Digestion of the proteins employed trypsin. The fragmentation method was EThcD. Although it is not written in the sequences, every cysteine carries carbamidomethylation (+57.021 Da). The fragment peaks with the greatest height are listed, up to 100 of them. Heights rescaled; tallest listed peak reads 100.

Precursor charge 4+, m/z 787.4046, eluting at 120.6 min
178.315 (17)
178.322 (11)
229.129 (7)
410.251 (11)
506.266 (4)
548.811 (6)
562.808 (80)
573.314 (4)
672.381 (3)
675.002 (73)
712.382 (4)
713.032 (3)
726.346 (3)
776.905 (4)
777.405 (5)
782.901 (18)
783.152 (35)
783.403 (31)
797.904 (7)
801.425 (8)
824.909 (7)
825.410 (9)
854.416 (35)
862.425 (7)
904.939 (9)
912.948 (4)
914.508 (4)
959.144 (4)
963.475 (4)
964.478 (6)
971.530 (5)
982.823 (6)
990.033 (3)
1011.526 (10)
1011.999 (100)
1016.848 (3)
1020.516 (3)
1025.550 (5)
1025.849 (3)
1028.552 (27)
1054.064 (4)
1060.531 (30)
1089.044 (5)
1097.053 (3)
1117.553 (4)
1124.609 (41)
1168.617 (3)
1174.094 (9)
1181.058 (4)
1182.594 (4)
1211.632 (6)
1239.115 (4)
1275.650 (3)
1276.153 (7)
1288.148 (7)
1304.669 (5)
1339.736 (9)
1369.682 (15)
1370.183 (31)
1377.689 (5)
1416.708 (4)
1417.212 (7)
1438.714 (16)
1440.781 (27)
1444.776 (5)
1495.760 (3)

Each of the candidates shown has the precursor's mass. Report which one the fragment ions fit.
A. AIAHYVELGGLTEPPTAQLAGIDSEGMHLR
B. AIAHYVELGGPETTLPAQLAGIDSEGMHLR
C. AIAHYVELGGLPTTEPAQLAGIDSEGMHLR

Result: C, AIAHYVELGGLPTTEPAQLAGIDSEGMHLR. Matched b, y, c and z ions stand at 35 for A, 35 for B and 45 for C.

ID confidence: 0.99
Assignments:
y15++ 797.904
y16++ 862.425
y17++ 912.948
y18++ 963.475
y19++ 1011.999
y19+++ 675.002
y21++ 1097.053
y26++ 1377.689
y27+++ 964.478
y29+++ 1025.849
z6 726.346
z16++ 854.416
z17++ 904.939
z20++ 1060.531
z21++ 1089.044
z22++ 1117.553
z23++ 1174.094
z25++ 1288.148
z26++ 1369.682
z27+++ 959.144
z28+++ 982.823
z29+++ 1020.516
b10 1011.526
b10++ 506.266
b11 1124.609
b11++ 562.808
b14++ 712.382
b15++ 776.905
c4 410.251
c5 573.314
c6 672.381
c7 801.425
c8 914.508
c9 971.530
c10 1028.552
c13 1339.736
c14 1440.781
c19++ 990.033
c20++ 1025.550
c21++ 1054.064
c24++ 1211.632
c25++ 1276.153
c26++ 1304.669
c27++ 1370.183
c28++ 1438.714
parent-H2O++++ 782.901
parent-NH3++++ 783.152
b15++ M+1 777.405
parent-NH3++++ M+1 783.403